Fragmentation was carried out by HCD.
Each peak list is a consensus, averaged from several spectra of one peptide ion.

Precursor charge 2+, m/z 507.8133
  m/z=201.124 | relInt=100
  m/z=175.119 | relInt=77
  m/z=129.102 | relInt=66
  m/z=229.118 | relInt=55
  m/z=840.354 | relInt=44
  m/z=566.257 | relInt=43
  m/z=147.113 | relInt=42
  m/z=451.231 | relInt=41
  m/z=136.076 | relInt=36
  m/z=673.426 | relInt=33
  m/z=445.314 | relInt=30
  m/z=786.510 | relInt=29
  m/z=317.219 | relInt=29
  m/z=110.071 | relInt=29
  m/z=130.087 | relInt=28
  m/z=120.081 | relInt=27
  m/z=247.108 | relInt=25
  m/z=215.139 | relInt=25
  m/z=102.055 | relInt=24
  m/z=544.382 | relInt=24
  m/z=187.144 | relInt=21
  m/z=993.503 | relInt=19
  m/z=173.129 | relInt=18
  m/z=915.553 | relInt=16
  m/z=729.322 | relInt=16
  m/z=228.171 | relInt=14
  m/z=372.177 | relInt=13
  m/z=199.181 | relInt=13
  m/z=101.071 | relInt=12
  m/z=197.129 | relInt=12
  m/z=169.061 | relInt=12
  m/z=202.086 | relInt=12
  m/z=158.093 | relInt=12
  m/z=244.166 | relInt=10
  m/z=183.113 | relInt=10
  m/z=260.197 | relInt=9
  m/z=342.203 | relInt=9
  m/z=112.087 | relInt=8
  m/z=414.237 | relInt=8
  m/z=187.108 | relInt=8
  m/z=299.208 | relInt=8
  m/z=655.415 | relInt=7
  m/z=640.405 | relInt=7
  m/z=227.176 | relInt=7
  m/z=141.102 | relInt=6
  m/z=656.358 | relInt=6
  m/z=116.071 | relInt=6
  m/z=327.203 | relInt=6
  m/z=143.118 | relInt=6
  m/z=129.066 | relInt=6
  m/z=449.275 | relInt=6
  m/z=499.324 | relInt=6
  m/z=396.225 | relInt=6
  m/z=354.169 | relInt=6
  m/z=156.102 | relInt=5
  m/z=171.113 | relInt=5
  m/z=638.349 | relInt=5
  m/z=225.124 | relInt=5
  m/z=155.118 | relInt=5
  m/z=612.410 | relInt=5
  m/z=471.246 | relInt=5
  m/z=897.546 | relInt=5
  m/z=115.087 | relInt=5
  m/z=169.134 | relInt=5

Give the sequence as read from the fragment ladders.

The neutral mass of the precursor (m/z 507.8133, 2+) is 1013.612 Da.

y series (read from the C-terminus; start 19.018, water plus a proton):
y1 147.113: +128.095 = K
y2 260.197: +113.084 = L/I
y3 317.219: +57.022 = G
y4 445.314: +128.095 = K
y5 544.382: +99.068 = V
y6 673.426: +129.044 = E
y7 786.510: +113.084 = L/I
y8 915.553: +129.043 = E
Remaining mass between the last y ion and MH+: 99.07 = V

b series | from N-terminus | start H+ (1.007):
b2 229.118: +228.111 = tentatively D + L/I, or E + V, or M + P, order unknown
b3 342.203: +113.085 = L/I
b4 471.246: +129.043 = E

The matching sequence is VEIEVKGIK, which has a calculated mass of 1013.612 Da. Caveat: nothing in these steps tells L from I.

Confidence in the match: 0.99
Fragment ions: 201.124 = a2; 129.102 = y1-H2O; 229.118 = b2; 147.113 = y1; 673.426 = y6; 445.314 = y4; 786.510 = y7; 317.219 = y3; 130.087 = y1-NH3; 102.055 = imm(E); 544.382 = y5; 915.553 = y8; 372.177 = internal EIE; 260.197 = y2; 342.203 = b3; 414.237 = internal EVKG; 299.208 = y3-H2O; 655.415 = y6-H2O; 449.275 = y8-H2O²⁺; 354.169 = internal EIE-H2O; 471.246 = b4; 897.546 = y8-H2O